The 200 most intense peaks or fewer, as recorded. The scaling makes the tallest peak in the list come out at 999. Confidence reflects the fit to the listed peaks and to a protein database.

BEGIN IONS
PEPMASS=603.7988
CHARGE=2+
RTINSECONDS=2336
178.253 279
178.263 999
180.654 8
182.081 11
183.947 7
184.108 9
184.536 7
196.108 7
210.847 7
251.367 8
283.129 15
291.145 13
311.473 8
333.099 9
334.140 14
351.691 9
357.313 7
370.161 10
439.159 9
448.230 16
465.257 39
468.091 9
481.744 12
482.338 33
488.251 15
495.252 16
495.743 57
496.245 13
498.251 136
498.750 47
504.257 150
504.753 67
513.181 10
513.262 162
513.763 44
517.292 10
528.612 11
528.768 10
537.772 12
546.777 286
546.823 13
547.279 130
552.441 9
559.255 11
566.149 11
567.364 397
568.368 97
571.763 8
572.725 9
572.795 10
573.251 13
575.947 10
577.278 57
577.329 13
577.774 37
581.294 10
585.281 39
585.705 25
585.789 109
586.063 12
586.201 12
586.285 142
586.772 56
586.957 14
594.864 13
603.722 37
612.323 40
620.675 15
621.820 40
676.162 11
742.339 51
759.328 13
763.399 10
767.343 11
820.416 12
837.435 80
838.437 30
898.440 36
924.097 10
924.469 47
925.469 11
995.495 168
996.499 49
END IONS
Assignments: 182.081 y1; 283.129 y2; 370.161 y3; 742.339 y6; 898.440 y7; 995.495 y8; 498.251 y8 2+; 546.777 y9 2+; 465.257 b4; 612.323 b5; 837.435 b7; 924.469 b8; 513.262 b9 2+; 537.772 y9-H2O 2+; 291.145 b3-H2O; 448.230 b4-NH3; 820.416 b7-NH3; 504.257 b9-H2O 2+; 184.108 a2; 498.750 y8 2+ iso1; 513.763 b9 2+ iso1; 547.279 y9 2+ iso1; 838.437 b7 iso1; 925.469 b8 iso1; 996.499 y8 iso1
Suggested sequence: NPPRFPQSTY
ID confidence: 99%
Formula: C55H79N15O16
Monoisotopic mass: 1205.5829 Da
Precursor mass error: +0.1 ppm
Cleavages seen: 8 of 9
Precursor neutral mass: 1205.583 Da
Order not fixed by the main ion series: P6-Q7

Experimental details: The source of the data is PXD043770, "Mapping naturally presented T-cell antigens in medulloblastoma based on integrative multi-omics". In terms of species, the sample is from Homo sapiens. Recorded for this sample: material: brain tumor tissue; clinical group: medulloblastoma; extract: HLA class I immunoprecipitation (W6/32). No enzymatic digestion preceded the measurement of these peptides. Fragmentation: CID; instrument: Orbitrap Fusion Lumos.